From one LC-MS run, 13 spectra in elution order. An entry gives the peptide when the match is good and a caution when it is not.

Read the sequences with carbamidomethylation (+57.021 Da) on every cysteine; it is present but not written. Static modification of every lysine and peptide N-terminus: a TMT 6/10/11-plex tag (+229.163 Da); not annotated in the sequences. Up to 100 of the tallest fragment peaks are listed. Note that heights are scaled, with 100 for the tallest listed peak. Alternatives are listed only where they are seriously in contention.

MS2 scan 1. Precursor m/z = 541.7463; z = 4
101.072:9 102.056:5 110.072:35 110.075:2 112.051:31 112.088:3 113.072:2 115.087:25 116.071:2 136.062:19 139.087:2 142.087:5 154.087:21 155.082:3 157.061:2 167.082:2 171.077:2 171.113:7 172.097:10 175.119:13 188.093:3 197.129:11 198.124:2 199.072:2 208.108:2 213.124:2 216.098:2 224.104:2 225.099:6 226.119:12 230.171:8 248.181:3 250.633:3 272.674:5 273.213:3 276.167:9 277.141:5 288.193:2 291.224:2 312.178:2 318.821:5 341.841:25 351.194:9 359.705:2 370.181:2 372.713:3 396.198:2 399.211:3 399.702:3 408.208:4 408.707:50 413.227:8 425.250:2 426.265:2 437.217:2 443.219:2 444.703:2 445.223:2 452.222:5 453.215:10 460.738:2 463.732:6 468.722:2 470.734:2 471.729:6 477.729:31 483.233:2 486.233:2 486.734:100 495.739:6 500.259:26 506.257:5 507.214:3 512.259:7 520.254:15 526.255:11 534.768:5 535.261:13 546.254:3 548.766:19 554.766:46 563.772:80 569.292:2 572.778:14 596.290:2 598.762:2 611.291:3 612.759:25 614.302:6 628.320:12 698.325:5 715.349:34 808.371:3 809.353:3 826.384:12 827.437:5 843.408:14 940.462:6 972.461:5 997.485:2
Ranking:
  GREEDSS[+79.9663]PGPQSQSHRT (80%)
  GREEDS[+79.9663]SPGPQSQSHRT (15%)
Localization is not certain.
Assigned peaks for the leading candidate: 486.73 (b(7)-H3PO4++), 563.77 (b(9)-H3PO4++), 408.71 (b(5)++), 110.07 (imm(H)), 715.35 (y(6)), 500.26 (y(4)), 612.76 (b(9)++), 843.41 (y(7)), 535.26 (b(8)-H3PO4++), 628.32 (y(5)), 226.12 (internal-PQ), 826.38 (y(7)-NH3), 101.07 (imm(Q)), 351.19 (b(4)++), 276.17 (y(2)), 413.23 (y(3)), 230.17 (intact tag), 225.10 (internal-SH), 940.46 (y(8)), 102.06 (y(1)-H2O), 972.46 (b(7)-H3PO4), 698.33 (y(6)-NH3), 452.22 (b(6)++), 611.29 (y(5)-NH3), 399.70 (b(5)-H2O++), 112.09 (imm(R-NH3)), 250.63 (y(4)++), 155.08 (internal-PG), 483.23 (y(4)-NH3), 443.22 (b(6)-H2O++), 216.10 (internal-QS), 470.73 (y(8)++), 426.27 (b(2)-NH3), 997.49 (y(9)), 396.20 (y(3)-NH3), 198.12 (internal-PQ-CO)

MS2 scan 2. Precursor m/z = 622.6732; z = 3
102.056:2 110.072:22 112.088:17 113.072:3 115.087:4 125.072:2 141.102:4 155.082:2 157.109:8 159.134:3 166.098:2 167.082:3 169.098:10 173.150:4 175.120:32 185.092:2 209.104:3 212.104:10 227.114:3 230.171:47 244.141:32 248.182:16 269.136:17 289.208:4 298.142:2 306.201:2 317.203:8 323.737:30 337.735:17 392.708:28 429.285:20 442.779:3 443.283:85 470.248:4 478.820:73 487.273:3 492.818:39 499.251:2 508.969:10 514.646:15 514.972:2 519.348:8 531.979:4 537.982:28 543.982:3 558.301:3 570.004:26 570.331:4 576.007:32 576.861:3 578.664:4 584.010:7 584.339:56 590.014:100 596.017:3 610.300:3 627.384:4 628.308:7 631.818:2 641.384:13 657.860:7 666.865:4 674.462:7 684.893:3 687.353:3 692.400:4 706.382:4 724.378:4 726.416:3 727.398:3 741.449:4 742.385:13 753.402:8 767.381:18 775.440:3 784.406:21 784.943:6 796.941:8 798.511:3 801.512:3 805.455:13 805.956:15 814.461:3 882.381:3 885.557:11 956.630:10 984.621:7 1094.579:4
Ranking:
  SKPNVPAESRS[+79.9663]R (85%)
  SKPNVPAES[+79.9663]RSR (15%)
Localization is not certain.
Protein: Serine/arginine-rich splicing factor 4 (Srsf4, Q8VE97)
Residues: 445-456
Residues the ladder does not order: P3-N4, P6-A7, S9-S11
Assigned peaks for the leading candidate: 590.01 (p-H3PO4+++), 443.28 (b(4)++), 230.17 (intact tag), 492.82 (b(5)++), 175.12 (y(1)), 244.14 (y(2)-H3PO4), 392.71 (y(7)-H3PO4++), 784.41 (y(7)-H3PO4), 112.09 (imm(R-NH3)), 337.74 (b(2)++), 641.38 (b(8)++), 885.56 (b(4)), 956.63 (a(5)), 317.20 (b(1)), 157.11 (y(1)-H2O), 984.62 (b(5)), 674.46 (b(2)), 1094.58 (y(10)-H3PO4), 289.21 (a(1)), 487.27 (y(4)-H3PO4), 882.38 (y(7)), 687.35 (y(6)-H3PO4), 726.42 (y(11)-H3PO4++), 576.86 (b(7)++), 298.14 (internal-PAE), 102.06 (imm(E))

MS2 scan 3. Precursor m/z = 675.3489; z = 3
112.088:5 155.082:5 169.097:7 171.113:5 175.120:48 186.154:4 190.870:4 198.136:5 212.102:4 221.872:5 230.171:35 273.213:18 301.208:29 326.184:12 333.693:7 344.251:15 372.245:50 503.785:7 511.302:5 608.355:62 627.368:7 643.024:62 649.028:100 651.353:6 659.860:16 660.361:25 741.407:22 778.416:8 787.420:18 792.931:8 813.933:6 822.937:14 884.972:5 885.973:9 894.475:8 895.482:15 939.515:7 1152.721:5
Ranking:
  AAPGTGGPTPGRS[+79.9663]PPAPAR (90%)
Protein: OTU domain-containing protein 7A (Otud7a, Q8R554)
Residues: 759-777
Residues the ladder does not order: P3-T5, P8-T9, P10-S13, P15-A18
Assigned peaks: 608.36 (y(6)), 372.25 (b(2)), 175.12 (y(1)), 230.17 (intact tag), 301.21 (b(1)), 741.41 (b(7)), 273.21 (a(1)), 659.86 (b(13)-H3PO4++), 344.25 (a(2)), 326.18 (y(3)-NH3), 169.10 (internal-AP), 939.52 (b(9)), 627.37 (b(5)), 155.08 (internal-PG), 112.09 (imm(R-NH3)), 511.30 (y(5)), 212.10 (internal-GGP)

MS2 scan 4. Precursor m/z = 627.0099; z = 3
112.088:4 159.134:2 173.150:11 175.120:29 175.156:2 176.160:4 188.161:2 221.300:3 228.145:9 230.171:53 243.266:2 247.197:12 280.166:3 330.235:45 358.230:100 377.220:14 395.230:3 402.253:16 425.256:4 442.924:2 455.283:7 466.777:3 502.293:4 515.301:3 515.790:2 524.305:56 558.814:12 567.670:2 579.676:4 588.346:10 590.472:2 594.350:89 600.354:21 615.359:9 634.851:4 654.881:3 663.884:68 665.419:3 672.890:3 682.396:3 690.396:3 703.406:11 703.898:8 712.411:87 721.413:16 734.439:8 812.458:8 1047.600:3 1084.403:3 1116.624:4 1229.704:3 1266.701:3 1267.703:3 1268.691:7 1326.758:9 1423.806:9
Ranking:
  QPPIS[+79.9663]PTSKTER (99%)
Protein: Ankyrin-2 (Ank2, Q8C8R3)
Residues: 1932-1943
Residues the ladder does not order: P3-I4, P6-T7, S8-E11
Assigned peaks: 358.23 (b(1)), 594.35 (p-H3PO4+++), 712.41 (y(11)-H3PO4++), 663.88 (y(10)-H3PO4++), 524.31 (y(7)++), 230.17 (intact tag), 330.24 (a(1)), 175.12 (y(1)), 558.81 (y(8)-H3PO4++), 615.36 (y(9)-H3PO4++), 1326.76 (y(10)-H3PO4), 1423.81 (y(11)-H3PO4), 734.44 (b(5)-H3PO4), 455.28 (b(2)), 1116.62 (y(8)-H3PO4), 425.26 (y(5)++), 112.09 (imm(R-NH3)), 665.42 (b(4)), 1047.60 (y(7)), 1229.70 (y(9)-H3PO4), 515.30 (y(7)-H2O++), 466.78 (y(6)-H2O++), 515.79 (y(7)-NH3++)

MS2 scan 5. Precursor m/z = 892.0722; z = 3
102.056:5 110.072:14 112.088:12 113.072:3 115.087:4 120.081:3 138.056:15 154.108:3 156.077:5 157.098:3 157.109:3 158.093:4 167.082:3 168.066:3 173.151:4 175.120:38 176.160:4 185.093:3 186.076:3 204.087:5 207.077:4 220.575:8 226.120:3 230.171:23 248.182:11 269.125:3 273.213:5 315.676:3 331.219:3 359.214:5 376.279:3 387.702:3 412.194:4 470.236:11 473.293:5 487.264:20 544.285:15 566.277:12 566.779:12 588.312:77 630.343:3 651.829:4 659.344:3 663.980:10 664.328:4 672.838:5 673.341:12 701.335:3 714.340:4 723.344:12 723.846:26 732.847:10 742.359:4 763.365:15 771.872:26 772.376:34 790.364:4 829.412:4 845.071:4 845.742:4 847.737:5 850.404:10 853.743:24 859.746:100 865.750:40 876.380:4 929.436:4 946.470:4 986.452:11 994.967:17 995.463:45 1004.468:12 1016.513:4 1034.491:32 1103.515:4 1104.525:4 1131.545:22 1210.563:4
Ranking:
  ERDSGLEDGRES[+79.9663]PSFDTPSQR (99%)
Protein: Sodium-driven chloride bicarbonate exchanger (Slc4a10, Q5DTL9)
Residues: 78-98
Residues the ladder does not order: R2-D3, S4-G5, L6-E7, G9-R10, E11-S12, P13-S14, P18-Q20
Assigned peaks: 588.31 (y(5)), 175.12 (y(1)), 772.38 (b(12)-H3PO4++ iso1), 1034.49 (y(9)), 771.87 (b(12)-H3PO4++), 230.17 (intact tag), 1131.55 (b(8)), 487.26 (y(4)), 994.97 (b(16)-H3PO4++), 112.09 (imm(R-NH3)), 566.78 (b(8)++ iso1), 723.34 (y(13)-H3PO4++), 566.28 (b(8)++), 986.45 (b(15)++), 470.24 (y(4)-NH3), 850.40 (y(7)), 359.21 (b(1)), 672.84 (b(10)++), 102.06 (imm(E)), 1104.53 (y(10)-H3PO4 iso1), 1103.52 (y(10)-H3PO4), 1016.51 (b(7)), 158.09 (y(1)-NH3), 664.33 (b(10)-NH3++), 630.34 (b(3)), 331.22 (a(1)), 387.70 (b(5)++), 315.68 (b(3)++), 157.11 (y(1)-H2O), 120.08 (imm(F))

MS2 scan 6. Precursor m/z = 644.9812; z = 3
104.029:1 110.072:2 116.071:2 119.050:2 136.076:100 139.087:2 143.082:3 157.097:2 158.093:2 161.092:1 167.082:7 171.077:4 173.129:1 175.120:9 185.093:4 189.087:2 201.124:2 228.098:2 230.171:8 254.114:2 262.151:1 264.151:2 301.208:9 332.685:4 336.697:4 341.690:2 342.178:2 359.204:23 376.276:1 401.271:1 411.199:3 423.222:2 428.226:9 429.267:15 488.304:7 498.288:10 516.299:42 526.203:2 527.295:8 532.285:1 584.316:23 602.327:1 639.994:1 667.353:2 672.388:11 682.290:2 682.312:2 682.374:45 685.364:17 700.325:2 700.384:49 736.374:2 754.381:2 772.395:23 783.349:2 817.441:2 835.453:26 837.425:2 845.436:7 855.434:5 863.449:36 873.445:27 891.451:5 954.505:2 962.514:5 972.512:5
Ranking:
  AQSPSYVTSTGVS[+79.9663]PSR (99%)
Protein: Plakophilin-4 (Pkp4, Q68FH0)
Residues: 218-233
Residues the ladder does not order: P4-S5, T8-S9, G11-V12
Assigned peaks: 136.08 (imm(Y)), 700.38 (b(5)), 682.37 (b(5)-H2O), 516.30 (b(3)), 863.45 (b(6)), 873.45 (y(9)-H3PO4), 835.45 (a(6)), 772.40 (y(8)-H3PO4), 584.32 (y(6)-H3PO4), 359.20 (y(3)), 685.36 (y(7)-H3PO4), 429.27 (b(2)), 672.39 (a(5)), 498.29 (b(3)-H2O), 175.12 (y(1)), 428.23 (y(4)-H3PO4), 301.21 (b(1)), 230.17 (intact tag), 527.30 (y(5)-H3PO4), 845.44 (b(6)-H2O), 167.08 (internal-SP-H2O), 488.30 (a(3)), 972.51 (y(10)-H3PO4), 962.51 (b(7)), 171.08 (internal-TS-H2O), 185.09 (internal-SP), 342.18 (y(3)-NH3), 682.29 (y(6)), 201.12 (internal-VT), 157.10 (internal-GV), 783.35 (y(7)), 158.09 (y(1)-NH3), 189.09 (internal-TS), 526.20 (y(4)), 264.15 (y(5)-H3PO4++), 401.27 (a(2)), 173.13 (internal-VT-CO), 262.15 (y(2)), 161.09 (internal-TS-CO)

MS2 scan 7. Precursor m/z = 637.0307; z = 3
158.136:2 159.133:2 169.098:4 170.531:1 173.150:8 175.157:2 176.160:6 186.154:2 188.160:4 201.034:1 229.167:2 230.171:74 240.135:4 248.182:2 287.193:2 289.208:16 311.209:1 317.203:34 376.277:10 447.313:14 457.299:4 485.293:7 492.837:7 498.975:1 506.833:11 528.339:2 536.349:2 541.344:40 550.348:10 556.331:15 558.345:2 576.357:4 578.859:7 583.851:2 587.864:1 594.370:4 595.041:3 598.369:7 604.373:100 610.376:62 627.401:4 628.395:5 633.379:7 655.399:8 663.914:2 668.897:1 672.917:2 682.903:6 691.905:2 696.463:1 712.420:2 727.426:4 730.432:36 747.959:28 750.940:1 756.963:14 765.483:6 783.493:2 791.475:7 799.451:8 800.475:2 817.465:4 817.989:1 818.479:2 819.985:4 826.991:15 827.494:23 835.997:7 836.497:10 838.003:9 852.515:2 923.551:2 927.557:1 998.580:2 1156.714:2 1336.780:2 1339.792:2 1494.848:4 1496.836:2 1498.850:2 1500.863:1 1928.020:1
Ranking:
  SPAAVKS[+79.9663]PGEAK (99%)
Protein: Neurofilament heavy polypeptide (Nefh, P19246)
Residues: 733-744
Residues the ladder does not order: P2-A3
Assigned peaks: 604.37 (p-H3PO4+++), 230.17 (intact tag), 541.34 (b(7)-H3PO4++), 730.43 (y(5)), 317.20 (b(1)), 747.96 (y(11)-H3PO4++), 289.21 (a(1)), 556.33 (b(4)), 447.31 (y(2)), 506.83 (b(6)++), 376.28 (y(1)), 655.40 (b(5)), 799.45 (y(6)-H3PO4), 485.29 (b(3)), 578.86 (y(7)-H3PO4++), 633.38 (y(4)), 682.90 (b(10)-H3PO4++), 628.40 (y(8)-H3PO4++), 240.14 (internal-PAA), 457.30 (a(3)), 627.40 (a(5)), 576.36 (y(3)), 169.10 (internal-PA), 558.35 (y(3)-H2O), 663.91 (y(9)-H3PO4++), 528.34 (a(4)), 712.42 (y(5)-H2O), 1156.71 (y(7)-H3PO4), 696.46 (internal-PAAVK)

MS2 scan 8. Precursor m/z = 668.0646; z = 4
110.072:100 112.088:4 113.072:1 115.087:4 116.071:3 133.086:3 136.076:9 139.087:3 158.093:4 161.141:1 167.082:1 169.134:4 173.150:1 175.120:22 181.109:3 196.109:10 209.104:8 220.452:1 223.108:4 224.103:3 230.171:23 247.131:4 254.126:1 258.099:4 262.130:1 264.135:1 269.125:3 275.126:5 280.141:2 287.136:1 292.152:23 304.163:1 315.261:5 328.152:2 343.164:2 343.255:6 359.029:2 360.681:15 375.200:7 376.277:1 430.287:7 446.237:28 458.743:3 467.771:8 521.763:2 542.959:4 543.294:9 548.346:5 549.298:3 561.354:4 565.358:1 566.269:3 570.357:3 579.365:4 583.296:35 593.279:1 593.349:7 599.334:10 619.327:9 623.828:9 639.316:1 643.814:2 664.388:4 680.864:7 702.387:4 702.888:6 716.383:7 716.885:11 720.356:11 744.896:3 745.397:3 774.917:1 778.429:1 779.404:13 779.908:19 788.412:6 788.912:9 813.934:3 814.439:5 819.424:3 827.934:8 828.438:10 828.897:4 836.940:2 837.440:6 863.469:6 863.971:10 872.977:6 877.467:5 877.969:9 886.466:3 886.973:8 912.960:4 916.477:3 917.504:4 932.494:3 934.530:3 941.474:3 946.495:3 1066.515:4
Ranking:
  LSYAGGRPPS[+79.9663]YAGS[+79.9663]PVHHAAER (98%)
Protein: SRC kinase signaling inhibitor 1 (Srcin1, Q9QWI6)
Residues: 398-419
Residues the ladder does not order: P8-S14
Assigned peaks: 110.07 (imm(H)), 583.30 (y(5)), 446.24 (y(4)), 230.17 (intact tag), 292.15 (y(5)++), 175.12 (y(1)), 360.68 (y(6)++), 716.89 (b(12)-H3PO4++ iso1), 720.36 (y(6)), 599.33 (b(10)-H3PO4++), 136.08 (imm(Y)), 209.10 (internal-HA), 467.77 (b(7)++), 680.86 (b(11)-H3PO4++), 593.35 (b(3)), 430.29 (b(2)), 716.38 (b(12)-H3PO4++), 375.20 (y(3)), 343.26 (b(1)), 315.26 (a(1)), 275.13 (internal-HH), 664.39 (b(4)), 917.50 (b(7)-NH3), 158.09 (y(1)-NH3), 247.13 (internal-HH-CO), 112.09 (imm(R-NH3)), 458.74 (y(8)++), 745.40 (b(13)-H3PO4++ iso1), 181.11 (internal-HA-CO), 566.27 (y(5)-NH3), 744.90 (b(13)-H3PO4++), 819.42 (y(7)), 934.53 (b(7)), 916.48 (y(8)), 521.76 (y(10)-H3PO4++), 280.14 (internal-HAA), 287.14 (y(2)-NH3), 639.32 (b(10)-H2O++), 304.16 (y(2)), 565.36 (a(3)), 778.43 (b(6))

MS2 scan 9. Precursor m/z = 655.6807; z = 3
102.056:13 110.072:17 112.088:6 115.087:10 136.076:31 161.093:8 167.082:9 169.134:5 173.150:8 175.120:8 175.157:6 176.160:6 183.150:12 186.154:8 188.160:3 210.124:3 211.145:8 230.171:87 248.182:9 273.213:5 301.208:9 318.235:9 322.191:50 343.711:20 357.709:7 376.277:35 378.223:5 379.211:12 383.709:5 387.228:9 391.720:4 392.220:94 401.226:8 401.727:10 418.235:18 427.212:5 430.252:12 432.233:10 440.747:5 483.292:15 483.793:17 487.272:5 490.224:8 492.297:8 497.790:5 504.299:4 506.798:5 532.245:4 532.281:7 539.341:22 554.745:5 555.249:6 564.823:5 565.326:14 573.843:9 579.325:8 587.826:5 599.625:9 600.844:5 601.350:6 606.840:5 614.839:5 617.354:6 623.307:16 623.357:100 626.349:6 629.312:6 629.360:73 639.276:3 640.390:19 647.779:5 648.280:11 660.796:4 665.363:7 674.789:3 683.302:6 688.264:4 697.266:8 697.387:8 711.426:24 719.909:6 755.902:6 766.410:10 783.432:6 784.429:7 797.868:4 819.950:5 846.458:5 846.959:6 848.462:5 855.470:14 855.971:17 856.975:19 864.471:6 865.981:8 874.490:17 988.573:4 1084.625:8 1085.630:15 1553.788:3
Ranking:
  AEGRAS[+79.9663]PLYATYK (99%)
Protein: Brain-enriched guanylate kinase-associated protein (Begain, Q68EF6)
Residues: 468-480
Residues the ladder does not order: P7-L8
Assigned peaks: 623.36 (y(3)-NH3), 392.22 (b(6)-H3PO4++), 230.17 (intact tag), 322.19 (b(4)++), 376.28 (y(1)), 136.08 (imm(Y)), 711.43 (y(4)), 539.34 (y(2)), 640.39 (y(3)), 874.49 (y(5)), 102.06 (imm(E)), 430.25 (b(2)), 301.21 (b(1)), 697.39 (b(5)-NH3), 1084.63 (y(7)), 357.71 (b(5)++), 112.09 (imm(R-NH3)), 626.35 (b(4)-NH3), 783.43 (b(6)-H3PO4), 273.21 (a(1)), 487.27 (b(3)), 440.75 (b(7)-H3PO4++)

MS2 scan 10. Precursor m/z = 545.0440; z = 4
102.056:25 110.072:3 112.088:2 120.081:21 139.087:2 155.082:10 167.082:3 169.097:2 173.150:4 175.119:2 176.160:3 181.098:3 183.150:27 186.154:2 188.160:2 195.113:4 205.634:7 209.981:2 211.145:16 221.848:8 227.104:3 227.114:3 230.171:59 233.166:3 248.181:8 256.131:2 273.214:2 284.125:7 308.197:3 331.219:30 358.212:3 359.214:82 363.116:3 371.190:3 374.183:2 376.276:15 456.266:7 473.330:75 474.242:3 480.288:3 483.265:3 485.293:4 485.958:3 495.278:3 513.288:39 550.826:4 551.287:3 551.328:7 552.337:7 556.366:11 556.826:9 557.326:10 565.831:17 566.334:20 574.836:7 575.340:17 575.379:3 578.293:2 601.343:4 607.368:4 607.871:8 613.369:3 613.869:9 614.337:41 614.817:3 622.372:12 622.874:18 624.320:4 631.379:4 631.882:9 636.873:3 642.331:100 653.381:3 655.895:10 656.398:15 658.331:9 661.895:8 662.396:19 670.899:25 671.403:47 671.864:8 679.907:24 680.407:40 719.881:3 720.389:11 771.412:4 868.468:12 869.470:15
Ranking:
  EPGEPPLFSRPST[+79.9663]PK (90%)
  EPGEPPLFSRPS[+79.9663]TPK (5%)
Localization is not certain.
Protein: Striated muscle-specific serine/threonine-protein kinase (Speg, Q62407)
Residues: 534-548
Residues the ladder does not order: P6-L7, F8-P11, S12-T13
Assigned peaks for the leading candidate: 642.33 (b(4)), 359.21 (b(1)), 473.33 (y(2)), 230.17 (intact tag), 614.34 (a(4)), 513.29 (b(3)), 331.22 (a(1)), 183.15 (internal-PL-CO), 102.06 (imm(E)), 670.90 (y(10)-H3PO4++), 120.08 (imm(F)), 566.33 (y(8)-H3PO4++ iso1), 622.87 (y(9)-H3PO4++ iso1), 565.83 (y(8)-H3PO4++), 211.15 (internal-PL), 376.28 (y(1)), 622.37 (y(9)-H3PO4++), 556.37 (y(3)-H3PO4), 155.08 (internal-PG), 456.27 (b(2)), 284.13 (internal-PGE), 195.11 (internal-PP), 485.29 (a(3)), 624.32 (b(4)-H2O), 601.34 (internal-PLFSR), 614.82 (y(8)++), 227.10 (internal-EP), 371.19 (y(4)++), 308.20 (internal-PPL), 358.21 (internal-PLF), 719.88 (y(10)++), 495.28 (b(3)-H2O), 112.09 (imm(R-NH3))

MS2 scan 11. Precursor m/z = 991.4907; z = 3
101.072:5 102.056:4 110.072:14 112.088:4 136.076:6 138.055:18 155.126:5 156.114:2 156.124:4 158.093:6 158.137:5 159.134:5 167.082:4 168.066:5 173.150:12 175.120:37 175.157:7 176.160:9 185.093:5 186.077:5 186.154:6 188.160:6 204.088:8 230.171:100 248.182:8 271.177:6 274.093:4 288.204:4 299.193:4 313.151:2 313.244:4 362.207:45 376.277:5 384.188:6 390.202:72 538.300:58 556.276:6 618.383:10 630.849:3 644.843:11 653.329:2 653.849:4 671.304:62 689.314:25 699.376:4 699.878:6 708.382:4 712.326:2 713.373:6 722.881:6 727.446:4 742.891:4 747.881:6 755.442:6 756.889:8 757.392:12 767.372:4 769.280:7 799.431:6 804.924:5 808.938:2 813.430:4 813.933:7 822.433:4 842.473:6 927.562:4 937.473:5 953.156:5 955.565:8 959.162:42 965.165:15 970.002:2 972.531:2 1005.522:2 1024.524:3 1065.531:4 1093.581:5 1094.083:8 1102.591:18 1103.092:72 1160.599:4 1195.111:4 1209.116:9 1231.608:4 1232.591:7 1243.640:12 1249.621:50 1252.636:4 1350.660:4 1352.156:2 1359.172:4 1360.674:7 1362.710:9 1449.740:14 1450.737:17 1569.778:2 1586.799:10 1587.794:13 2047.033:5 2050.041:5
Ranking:
  CPS[+79.9663]DPYKHSLPSQAVNDSYLR (99%)
Protein: Glutamate receptor ionotropic, NMDA 2A (Grin2a, P35436)
Residues: 1382-1402
Residues the ladder does not order: P2-D4, P5-Y6, P11-S12, A14-V15, S18-Y19
Assigned peaks: 230.17 (intact tag), 390.20 (b(1)), 671.30 (b(4)-H3PO4), 538.30 (y(4)), 1249.62 (y(11)), 362.21 (a(1)), 175.12 (y(1)), 1102.59 (y(17)++), 1450.74 (y(13) iso1), 110.07 (imm(H)), 1449.74 (y(13)), 1587.79 (y(14) iso1), 757.39 (b(9)-H3PO4++ iso1), 644.84 (b(7)-H3PO4++), 618.38 (internal-PYK), 1586.80 (y(14)), 1362.71 (y(12)), 756.89 (b(9)-H3PO4++), 1094.08 (y(17)-NH3++), 955.57 (internal-PYKHSL), 769.28 (b(4)), 813.93 (b(10)-H3PO4++ iso1), 1232.59 (y(11)-NH3), 271.18 (y(2)-NH3), 713.37 (b(8)-H3PO4++), 136.08 (imm(Y)), 556.28 (b(3)-H3PO4), 384.19 (y(6)++), 755.44 (internal-PYKH), 158.09 (y(1)-NH3), 842.47 (internal-PYKHS), 185.09 (internal-PS), 101.07 (imm(Q)), 1093.58 (y(17)-H2O++), 937.47 (y(8)), 767.37 (y(6)), 112.09 (imm(R-NH3)), 813.43 (b(10)-H3PO4++), 1231.61 (y(11)-H2O), 1065.53 (y(9)), 288.20 (y(2)), 167.08 (internal-PS-H2O), 1569.78 (y(14)-NH3), 972.53 (y(15)++), 653.33 (y(5)), 313.15 (internal-PSQ)

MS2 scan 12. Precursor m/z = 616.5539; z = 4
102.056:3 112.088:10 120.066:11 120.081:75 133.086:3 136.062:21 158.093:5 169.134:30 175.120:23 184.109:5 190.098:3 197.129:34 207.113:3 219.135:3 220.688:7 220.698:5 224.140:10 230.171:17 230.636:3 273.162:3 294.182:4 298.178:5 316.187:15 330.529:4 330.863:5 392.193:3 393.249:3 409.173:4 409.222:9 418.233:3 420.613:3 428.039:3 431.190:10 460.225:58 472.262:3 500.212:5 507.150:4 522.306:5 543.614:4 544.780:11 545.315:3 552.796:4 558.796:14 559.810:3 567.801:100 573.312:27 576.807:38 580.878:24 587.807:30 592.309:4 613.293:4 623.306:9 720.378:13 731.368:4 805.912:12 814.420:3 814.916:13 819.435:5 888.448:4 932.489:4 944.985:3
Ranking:
  DDIFSS[+79.9663]LEEEGKDRER (50%)
  DDIFS[+79.9663]SLEEEGKDRER (40%)
Localization is not certain.
Protein: Emerin (Emd, O08579)
Residues: 137-152
Assigned peaks for the leading candidate: 120.08 (imm(F)), 460.23 (b(2)), 573.31 (b(3)), 175.12 (y(1)), 230.17 (intact tag), 720.38 (b(4)), 112.09 (imm(R-NH3)), 330.86 (y(6)+++ iso1), 158.09 (y(1)-NH3), 330.53 (y(6)+++), 102.06 (imm(E)), 545.32 (a(3)), 559.81 (y(7)++), 230.64 (y(3)++)

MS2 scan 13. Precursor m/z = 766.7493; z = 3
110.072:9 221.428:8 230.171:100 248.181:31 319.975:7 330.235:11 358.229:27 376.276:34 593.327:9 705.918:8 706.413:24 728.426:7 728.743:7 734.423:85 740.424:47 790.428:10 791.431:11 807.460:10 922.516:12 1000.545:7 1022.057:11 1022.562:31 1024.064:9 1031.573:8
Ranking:
  QIFGDYKT[+79.9663]TICGK (50%)
  QIFGDY[+79.9663]KTTICGK (45%)
  QIFGDYKTT[+79.9663]ICGK (5%)
Localization is not certain.
Protein: Myelin proteolipid protein (Plp1, P60202)
Residues: 99-111
Assigned peaks for the leading candidate: 230.17 (intact tag), 376.28 (y(1)), 358.23 (b(1)), 706.41 (y(4)), 330.24 (a(1)), 807.46 (y(5)), 790.43 (b(5)), 593.33 (y(3)), 705.92 (y(8)-H3PO4++)

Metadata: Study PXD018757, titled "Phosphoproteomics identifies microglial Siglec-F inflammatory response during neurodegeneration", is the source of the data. Organism: Mus musculus. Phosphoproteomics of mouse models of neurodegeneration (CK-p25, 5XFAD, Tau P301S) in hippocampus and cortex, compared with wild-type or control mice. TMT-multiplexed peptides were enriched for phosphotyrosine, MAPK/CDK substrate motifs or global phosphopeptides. Sample conditions: method: TMT labelled, phosphopeptide enrichment, LC-MS/MS. Cleaved with trypsin. The spectra were recorded with HCD fragmentation.